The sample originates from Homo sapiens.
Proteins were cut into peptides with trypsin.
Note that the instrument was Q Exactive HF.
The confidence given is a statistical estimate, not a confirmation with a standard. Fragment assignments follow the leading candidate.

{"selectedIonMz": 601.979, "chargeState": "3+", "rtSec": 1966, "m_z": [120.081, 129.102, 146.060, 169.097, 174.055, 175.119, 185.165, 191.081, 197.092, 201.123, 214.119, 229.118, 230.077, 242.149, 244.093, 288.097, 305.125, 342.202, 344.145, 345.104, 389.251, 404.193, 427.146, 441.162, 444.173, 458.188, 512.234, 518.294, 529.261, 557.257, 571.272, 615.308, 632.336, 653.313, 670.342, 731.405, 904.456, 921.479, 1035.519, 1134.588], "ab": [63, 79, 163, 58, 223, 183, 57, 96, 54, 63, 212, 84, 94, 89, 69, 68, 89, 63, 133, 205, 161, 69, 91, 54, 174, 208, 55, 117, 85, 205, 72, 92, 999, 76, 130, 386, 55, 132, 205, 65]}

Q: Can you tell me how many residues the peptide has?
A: Number of residues: 15.

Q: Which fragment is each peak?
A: 175.12 -> y1+ +R; 389.25 -> y3+ +TL; 518.29 -> y4+ +E; 632.34 -> y5+ +N; 731.41 -> y6+ +V; 921.48 -> y7+ +W[+3.9949]; 1035.52 -> y8+ +N; 1134.59 -> y9+ +V; 214.12 -> b2+ +VN; 444.17 -> b4+ +DD; 557.26 -> b5+ +I; 670.34 -> b6+ +I; 615.31 -> y5-NH3+; 904.46 -> y7-NH3+; 197.09 -> b2-NH3+; 427.15 -> b4-NH3+; 653.31 -> b6-NH3+; 529.26 -> a5+; 201.12 -> internal-DI-CO; 229.12 -> internal-DI; 230.08 -> internal-ND; 244.09 -> internal-NE; 305.13 -> internal-NW[+3.9949]; 342.20 -> internal-DII; 344.15 -> internal-DDI; 345.10 -> internal-NDD; 404.19 -> internal-VNW[+3.9949]; 458.19 -> internal-NDDI

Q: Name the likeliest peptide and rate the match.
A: VNDDIIVNW[+3.9949]VNETLR
Confidence in the match: strong, 90%

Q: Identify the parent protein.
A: Plastin-2 (LCP1, P13796), residues 516 to 530.